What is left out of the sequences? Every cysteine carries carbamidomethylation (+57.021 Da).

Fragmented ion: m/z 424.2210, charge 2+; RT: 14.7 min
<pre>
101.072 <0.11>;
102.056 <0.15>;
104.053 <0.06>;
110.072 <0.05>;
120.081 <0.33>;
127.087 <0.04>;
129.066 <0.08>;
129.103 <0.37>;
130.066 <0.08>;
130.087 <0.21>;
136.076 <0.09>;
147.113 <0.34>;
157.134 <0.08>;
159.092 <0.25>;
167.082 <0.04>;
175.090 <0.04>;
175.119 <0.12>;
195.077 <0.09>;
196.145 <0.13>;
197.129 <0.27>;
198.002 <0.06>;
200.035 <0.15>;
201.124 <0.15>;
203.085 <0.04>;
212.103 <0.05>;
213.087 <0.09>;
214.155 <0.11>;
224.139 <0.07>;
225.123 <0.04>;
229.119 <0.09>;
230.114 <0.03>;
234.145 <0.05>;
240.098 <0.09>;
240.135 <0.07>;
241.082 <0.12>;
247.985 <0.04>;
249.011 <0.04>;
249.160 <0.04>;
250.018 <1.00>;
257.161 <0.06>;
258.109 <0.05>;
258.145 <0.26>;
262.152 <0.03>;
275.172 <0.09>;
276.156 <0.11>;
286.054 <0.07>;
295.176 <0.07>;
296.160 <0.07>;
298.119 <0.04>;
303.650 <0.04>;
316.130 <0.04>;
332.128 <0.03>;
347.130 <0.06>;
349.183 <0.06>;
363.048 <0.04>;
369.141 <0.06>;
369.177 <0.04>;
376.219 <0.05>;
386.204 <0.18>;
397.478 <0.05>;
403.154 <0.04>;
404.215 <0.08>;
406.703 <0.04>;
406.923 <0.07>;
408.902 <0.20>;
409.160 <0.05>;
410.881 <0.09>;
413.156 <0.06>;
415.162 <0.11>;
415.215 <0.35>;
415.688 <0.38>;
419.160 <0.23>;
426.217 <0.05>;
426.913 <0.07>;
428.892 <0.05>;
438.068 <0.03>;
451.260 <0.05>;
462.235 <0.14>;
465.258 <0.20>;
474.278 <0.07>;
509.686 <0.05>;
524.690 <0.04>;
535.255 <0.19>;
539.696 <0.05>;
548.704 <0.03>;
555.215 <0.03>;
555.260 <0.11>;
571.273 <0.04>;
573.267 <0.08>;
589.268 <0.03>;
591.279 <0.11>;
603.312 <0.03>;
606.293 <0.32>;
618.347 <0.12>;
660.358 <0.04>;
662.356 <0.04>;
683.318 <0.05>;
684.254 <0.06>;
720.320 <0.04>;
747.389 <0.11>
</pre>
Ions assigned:
a1+ 101.072
imm E 102.056
imm M 104.053
y1-H2O+ 129.103
y1-NH3+ 130.087
y1+ 147.113
a2+ 214.155
b2-H2O+ 224.139
b2-NH3+ 225.123
y2-H2O+ 257.161
y2-NH3+ 258.145
y2+ 275.172
b3-H2O+ 295.176
b3-NH3+ 296.160
y5++ 303.650
int. AME 332.128
y3-H2O+ 386.204
y3+ 404.215
precursor-H2O++ 415.215
b4-H2O+ 426.217
y4+ 535.255
b5-H2O+ 555.260
b5+ 573.267
y5-NH3+ 589.268
y5+ 606.293
b6-H2O+ 683.318
Peptide: QLAMEQK, probability 99%
Elemental formula: C35H62N10O12S
Calculated mass: 846.4269 Da
Backbone bonds with an ion: 5 of 6
Protein match: Dachshund homolog 1 (DACH1, Q9UI36)
Observed mass: 846.427 Da
Stretches of unproven order: Q1-L2

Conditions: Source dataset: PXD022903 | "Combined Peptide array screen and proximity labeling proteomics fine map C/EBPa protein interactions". The sample derives from Homo sapiens. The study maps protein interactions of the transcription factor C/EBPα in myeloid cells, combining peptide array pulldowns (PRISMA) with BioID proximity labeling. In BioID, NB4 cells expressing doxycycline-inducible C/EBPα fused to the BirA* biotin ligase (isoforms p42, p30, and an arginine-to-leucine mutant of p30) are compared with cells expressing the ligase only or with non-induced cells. Sample details: strain: NB4; material: cells; genotype: BirA* ligase only (control); extract: neutravidin pulldown of biotinylated proteins; method: BioID, label-free DDA, Q Exactive HF-X. The proteins had been digested by trypsin. The method of fragmentation was HCD.